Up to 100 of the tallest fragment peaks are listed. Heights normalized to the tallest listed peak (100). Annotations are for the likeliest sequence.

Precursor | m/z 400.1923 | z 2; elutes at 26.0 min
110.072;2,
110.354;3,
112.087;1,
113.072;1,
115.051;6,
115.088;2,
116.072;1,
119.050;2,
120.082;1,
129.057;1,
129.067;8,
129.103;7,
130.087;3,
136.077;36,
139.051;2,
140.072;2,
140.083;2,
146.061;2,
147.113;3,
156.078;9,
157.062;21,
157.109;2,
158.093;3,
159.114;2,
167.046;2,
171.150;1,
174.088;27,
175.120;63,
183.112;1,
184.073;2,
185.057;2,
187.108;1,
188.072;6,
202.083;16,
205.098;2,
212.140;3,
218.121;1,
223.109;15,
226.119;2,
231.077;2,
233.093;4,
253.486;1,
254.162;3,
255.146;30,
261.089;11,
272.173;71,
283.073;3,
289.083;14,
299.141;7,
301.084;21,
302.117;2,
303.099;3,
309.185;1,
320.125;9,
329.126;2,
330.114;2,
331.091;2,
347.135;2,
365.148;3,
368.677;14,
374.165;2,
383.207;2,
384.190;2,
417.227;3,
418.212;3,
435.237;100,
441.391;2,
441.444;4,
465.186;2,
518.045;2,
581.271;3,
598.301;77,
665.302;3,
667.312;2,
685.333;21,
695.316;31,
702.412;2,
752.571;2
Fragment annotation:
| m/z | ion |
|---|---|
| 175.12 | y1 |
| 272.17 | y2 |
| 435.24 | y3 |
| 598.30 | y4 |
| 685.33 | y5 |
| 202.08 | b2 |
| 365.15 | b3 |
| 157.11 | y1-H2O |
| 158.09 | y1-NH3 |
| 254.16 | y2-H2O |
| 255.15 | y2-NH3 |
| 417.23 | y3-H2O |
| 418.21 | y3-NH3 |
| 581.27 | y4-NH3 |
| 184.07 | b2-H2O |
| 185.06 | b2-NH3 |
| 347.14 | b3-H2O |
| 174.09 | a2 |
| 112.09 | imm. R-NH3 |
| 136.08 | imm. Y |
Likeliest peptide: NSYYPR, very strong, 99%
Modified residues: none | Formula: C36H50N10O11 | Share of listed intensity explained: 63% | Stretches of unproven order: none

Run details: Source species: Homo sapiens. Fragmentation was carried out by HCD.